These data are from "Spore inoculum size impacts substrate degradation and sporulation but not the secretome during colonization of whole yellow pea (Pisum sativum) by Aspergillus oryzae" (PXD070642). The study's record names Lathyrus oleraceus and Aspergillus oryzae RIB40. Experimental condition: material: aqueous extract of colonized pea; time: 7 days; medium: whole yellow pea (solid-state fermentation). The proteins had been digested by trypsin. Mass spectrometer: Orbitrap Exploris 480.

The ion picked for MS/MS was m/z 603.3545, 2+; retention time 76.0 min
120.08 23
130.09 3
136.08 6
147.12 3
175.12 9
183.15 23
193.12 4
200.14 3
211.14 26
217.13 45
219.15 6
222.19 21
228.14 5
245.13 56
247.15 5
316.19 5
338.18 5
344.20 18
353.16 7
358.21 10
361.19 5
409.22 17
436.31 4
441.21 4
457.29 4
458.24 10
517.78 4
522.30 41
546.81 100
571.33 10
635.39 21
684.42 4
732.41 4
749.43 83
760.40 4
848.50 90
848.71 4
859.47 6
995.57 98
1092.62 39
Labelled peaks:
y1 +R: 175.12
y2 +Y: 338.18
y3 +A: 409.22
y4 +I: 522.30
y5 +I: 635.39
y6 +N: 749.43
y7 +V: 848.50
y8 +F: 995.57
y9 +P: 1092.62
y9^2+: 546.81
b2 +IP: 211.14
b3 +F: 358.21
b4 +V: 457.29
b5 +N: 571.33
y6-NH3: 732.41
a2: 183.15
int. NI-CO: 200.14
int. PF-CO: 217.13
int. FV-CO: 219.15
int. NI: 228.14
int. PF: 245.13
int. FV: 247.15
int. PFV: 344.20
int. FVN: 361.19
int. PFVN: 458.24
Imm-F: 120.08
Imm-Y: 136.08
Suggested sequence: IPFVNIIAYR (very strong)
Modifications: none; Formula: C59H92N14O13; Error: -2.0 ppm; Intensity explained: 91%; Cleavages seen: 9 of 9; Protein: Peptide hydrolase (AO090701000860, Q2U7F5); Residues the ladder does not order: none